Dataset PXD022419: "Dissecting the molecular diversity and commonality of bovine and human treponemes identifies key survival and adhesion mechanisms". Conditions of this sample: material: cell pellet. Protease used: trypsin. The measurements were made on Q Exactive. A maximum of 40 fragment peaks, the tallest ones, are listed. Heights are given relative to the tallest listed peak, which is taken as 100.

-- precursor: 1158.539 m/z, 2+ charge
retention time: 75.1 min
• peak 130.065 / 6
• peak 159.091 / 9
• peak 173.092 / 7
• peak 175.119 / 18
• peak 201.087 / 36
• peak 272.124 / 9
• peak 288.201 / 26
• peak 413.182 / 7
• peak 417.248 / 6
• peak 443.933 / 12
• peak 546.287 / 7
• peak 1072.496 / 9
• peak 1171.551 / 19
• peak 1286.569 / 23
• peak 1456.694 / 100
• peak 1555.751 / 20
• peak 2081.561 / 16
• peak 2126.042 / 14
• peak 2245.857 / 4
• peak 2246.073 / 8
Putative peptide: AEATSDWVGIDVYFSEEEIR (confident)
PTMs: none
Elemental formula: C103H150N24O37
Calculated monoisotopic mass: 2315.0594 Da
Intensity explained: 81%
Backbone bonds with an ion: 11 of 19
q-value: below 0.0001
Protein match: Uncharacterized protein (TPHV1_310012, A0A0B7GV42)
Peak assignments: imm W = 159.091; a2 = 173.092; y1 = 175.119; b2 = 201.087; b3 = 272.124; y2 = 288.201; y3 = 417.248; y4 = 546.287; y8 = 1072.496; y9 = 1171.551; y10 = 1286.569; y12 = 1456.694; y13 = 1555.751